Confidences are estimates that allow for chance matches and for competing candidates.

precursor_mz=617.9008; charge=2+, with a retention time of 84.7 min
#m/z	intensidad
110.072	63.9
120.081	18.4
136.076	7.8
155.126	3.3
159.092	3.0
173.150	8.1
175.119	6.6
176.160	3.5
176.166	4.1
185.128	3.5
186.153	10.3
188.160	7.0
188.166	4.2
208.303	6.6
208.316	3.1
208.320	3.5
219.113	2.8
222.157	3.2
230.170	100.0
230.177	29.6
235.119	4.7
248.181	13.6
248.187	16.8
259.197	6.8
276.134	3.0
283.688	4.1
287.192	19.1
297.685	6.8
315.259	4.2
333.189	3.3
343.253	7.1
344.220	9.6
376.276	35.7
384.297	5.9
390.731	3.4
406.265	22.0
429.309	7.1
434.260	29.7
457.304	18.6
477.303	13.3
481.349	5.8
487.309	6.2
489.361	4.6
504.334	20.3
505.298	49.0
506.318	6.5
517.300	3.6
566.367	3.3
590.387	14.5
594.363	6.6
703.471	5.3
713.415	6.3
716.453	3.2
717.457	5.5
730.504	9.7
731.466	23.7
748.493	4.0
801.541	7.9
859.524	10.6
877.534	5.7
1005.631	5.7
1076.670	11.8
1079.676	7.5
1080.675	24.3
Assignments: 376.276 (y1 +K(+229.16)), 504.334 (y2 +Q), 730.504 (y4 +LL), 801.541 (y5 +A), 287.192 (b1 +(+229.16)-G), 434.260 (b2 +F), 505.298 (b3 +A), 731.466 (b5 +LL), 859.524 (b6 +Q), 487.309 (y2-NH3), 259.197 (a1), 406.265 (a2), 477.303 (a3), 703.471 (a5), 120.081 (imm. F), 230.170 (intact tag)
Best candidate: (+229.16)-GFALLQK(+229.16), 0.90
Mods: a TMT 6/10/11-plex tag on the N-terminus and a TMT 6/10/11-plex tag on K7 | Molecular formula: C53[13C]8H101N11[15N]2O13 | Calculated monoisotopic mass: 1233.7851 Da | Precursor mass error: +1.6 ppm | Share of listed intensity explained: 48% | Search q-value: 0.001 | Protein match: G patch domain-containing protein 11 (GPATCH11, Q8N954) | Organism: Homo sapiens | Neutral mass: 1233.787 Da | Stretches of unproven order: none

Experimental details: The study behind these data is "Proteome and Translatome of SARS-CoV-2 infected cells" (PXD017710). Sample from Homo sapiens. Experimental condition: run type: fraction series; material: cells; fraction: 8. Enzyme: trypsin. The peptide ions were fragmented by HCD; the mass spectrometer was Q Exactive HF.